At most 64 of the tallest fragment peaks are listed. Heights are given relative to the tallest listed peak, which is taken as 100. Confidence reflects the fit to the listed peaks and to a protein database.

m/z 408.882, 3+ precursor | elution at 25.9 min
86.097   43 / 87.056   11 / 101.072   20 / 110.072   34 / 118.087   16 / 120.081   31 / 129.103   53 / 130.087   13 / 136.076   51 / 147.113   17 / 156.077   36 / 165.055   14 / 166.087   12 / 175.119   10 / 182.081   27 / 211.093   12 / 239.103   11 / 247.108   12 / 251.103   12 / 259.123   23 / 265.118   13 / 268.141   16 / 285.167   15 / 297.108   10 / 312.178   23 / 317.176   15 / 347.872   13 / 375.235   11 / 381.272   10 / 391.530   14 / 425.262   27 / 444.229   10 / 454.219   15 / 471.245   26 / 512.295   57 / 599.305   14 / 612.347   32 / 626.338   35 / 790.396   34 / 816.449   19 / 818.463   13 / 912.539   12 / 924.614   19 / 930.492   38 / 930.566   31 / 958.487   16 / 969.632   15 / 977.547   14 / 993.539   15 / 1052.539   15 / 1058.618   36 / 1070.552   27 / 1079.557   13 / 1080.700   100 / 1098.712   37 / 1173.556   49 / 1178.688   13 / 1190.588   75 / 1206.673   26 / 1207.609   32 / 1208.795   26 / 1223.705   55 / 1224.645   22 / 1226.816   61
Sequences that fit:
1. QRWQNSIRH - 0.75
2. QRWQNSLRH - 0.20
Peak annotations for the first candidate: y4+ (512.295), L/I immonium (86.097), y1+ (156.077), y5+ (626.338), H immonium (110.072), y3+ (425.262), b3+ (471.245), y2+ (312.178), a1+ (101.072), b2-NH3+ (268.141), b2+ (285.167), b8-NH3+ (1052.539), b3-NH3+ (454.219), b4+ (599.305), y8-NH3+ (1079.557), N immonium (87.056)

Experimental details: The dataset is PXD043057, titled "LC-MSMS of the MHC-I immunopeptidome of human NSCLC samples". Organism: Homo sapiens. Conditions of this sample: material: lung tumor tissue; clinical group: non-small cell lung carcinoma; extract: MHC class I immunoprecipitation (W6/32), eluted peptides. These are peptides measured without any protease digest. The instrument was orbitrap.